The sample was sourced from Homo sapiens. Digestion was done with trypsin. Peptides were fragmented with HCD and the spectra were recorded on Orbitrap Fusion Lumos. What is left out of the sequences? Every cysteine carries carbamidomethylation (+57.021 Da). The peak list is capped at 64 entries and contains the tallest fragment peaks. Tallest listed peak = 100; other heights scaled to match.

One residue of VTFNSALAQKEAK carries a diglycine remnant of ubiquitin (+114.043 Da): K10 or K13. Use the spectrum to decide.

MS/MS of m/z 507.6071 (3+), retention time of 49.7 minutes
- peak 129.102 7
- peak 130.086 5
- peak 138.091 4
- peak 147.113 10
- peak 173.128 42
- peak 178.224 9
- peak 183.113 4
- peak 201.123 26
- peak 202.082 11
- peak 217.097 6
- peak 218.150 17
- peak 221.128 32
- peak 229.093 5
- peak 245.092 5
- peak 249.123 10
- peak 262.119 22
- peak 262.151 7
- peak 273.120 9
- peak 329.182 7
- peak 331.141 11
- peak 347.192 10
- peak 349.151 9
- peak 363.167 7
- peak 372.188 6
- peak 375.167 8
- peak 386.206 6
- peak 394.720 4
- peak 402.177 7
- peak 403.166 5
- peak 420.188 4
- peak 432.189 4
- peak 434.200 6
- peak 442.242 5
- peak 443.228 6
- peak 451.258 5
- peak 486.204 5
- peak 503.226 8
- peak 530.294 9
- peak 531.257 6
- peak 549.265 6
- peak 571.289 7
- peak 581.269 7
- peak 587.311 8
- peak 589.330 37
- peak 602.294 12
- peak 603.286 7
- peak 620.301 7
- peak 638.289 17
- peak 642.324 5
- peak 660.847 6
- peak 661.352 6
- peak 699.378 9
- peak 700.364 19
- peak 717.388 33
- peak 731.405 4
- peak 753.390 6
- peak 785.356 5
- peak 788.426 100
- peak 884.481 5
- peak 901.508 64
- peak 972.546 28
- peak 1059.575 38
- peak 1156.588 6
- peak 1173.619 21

The assignment to K10 agrees with y1 at 147.113, y2 at 218.150 and y3 at 347.192, while the assignment to K13 does not. The location is K10: VTFNSALAQK(gg)EAK.

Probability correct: 0.99
Explained peaks: y1 (147.113) | y2 (218.150) | y3 (347.192) | y4 (589.330) | y5 (717.388) | y6 (788.426) | y6²⁺ (394.720) | y7 (901.508) | y7²⁺ (451.258) | y8 (972.546) | y9 (1059.575) | y9²⁺ (530.294) | y10 (1173.619) | y10²⁺ (587.311) | y11²⁺ (660.847) | b2 (201.123) | b5 (549.265) | b6 (620.301) | y1-H2O (129.102) | y1-NH3 (130.086) | y3-H2O (329.182) | y5-H2O (699.378) | y5-NH3 (700.364) | y6-NH3²⁺ (386.206) | y7-NH3 (884.481) | b2-H2O (183.113) | b5-H2O (531.257) | b6-H2O (602.294) | a2 (173.128) | int. NS (202.082) | int. TF-CO (221.128) | int. TF (249.123) | int. FN (262.119) | int. NSA (273.120) | int. FNS-H2O (331.141) | int. FNS (349.151) | int. TFN (363.167) | int. K(gg)E (372.188) | int. FNSA (420.188) | int. AQK(gg) (442.242) | int. K(gg)EA (443.228) | y11²⁺+i (661.352)
Probable co-eluting peptide: GGNFGFGDSR (2+), giving b3 (229.093) | y2 (262.151) | y4 (434.200) | y5 (581.269) | y6 (638.289) | y7 (785.356)